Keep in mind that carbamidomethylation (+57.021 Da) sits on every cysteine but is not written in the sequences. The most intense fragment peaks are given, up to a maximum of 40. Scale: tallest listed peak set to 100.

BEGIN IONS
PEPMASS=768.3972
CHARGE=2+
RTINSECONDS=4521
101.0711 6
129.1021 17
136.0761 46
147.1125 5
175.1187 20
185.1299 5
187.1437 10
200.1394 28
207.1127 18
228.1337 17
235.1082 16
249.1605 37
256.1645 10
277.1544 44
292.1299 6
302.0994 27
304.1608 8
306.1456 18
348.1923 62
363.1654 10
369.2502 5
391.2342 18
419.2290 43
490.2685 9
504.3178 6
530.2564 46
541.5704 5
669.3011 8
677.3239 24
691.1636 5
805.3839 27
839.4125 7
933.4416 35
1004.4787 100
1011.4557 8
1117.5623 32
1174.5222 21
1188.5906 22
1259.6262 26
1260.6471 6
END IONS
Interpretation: LYAAIAQQFPEER - firm
PTMs: none; Molecular formula: C70H106N18O21; Mass error: +1.2 ppm; Backbone bonds with an ion: 10 of 12; Source protein: Transcriptional regulator (BSQ49_10155, A0A3Q8CMK5); Species: Liquorilactobacillus hordei; Order taken from the database: L1-Y2, P10-E11
Interpreted peaks:
101.0711  imm Q
136.0761  imm Y
175.1187  y1
185.1299  AI internal
249.1605  a2
256.1645  AAI internal
277.1544  b2
304.1608  y2
306.1456  YAA internal
348.1923  b3
391.2342  a4
419.2290  b4
530.2564  y4
677.3239  y5
805.3839  y6
933.4416  y7
1004.4787  y8
1117.5623  y9
1188.5906  y10
1259.6262  y11
Likely interfering peptide: AYQYGDGLYEAMR, charge 2, m/z 768.84; its peaks: b2 235.1082, b3 363.1654, y5 669.3011, y7 839.4125, y9 1011.4557, y10 1174.5222

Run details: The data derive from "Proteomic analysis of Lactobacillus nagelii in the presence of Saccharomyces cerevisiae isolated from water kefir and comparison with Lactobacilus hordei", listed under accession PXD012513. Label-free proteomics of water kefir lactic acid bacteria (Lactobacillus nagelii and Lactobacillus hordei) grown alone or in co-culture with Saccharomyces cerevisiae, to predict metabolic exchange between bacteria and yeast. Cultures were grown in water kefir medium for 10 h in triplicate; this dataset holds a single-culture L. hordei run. Experimental condition: organism: Liquorilactobacillus hordei; strain: TMW 1.1822; material: whole culture cells; treatment: none (single culture); time: 10 hour; medium: water kefir medium. Protein cleavage by trypsin. These are HCD spectra acquired on Q Exactive HF.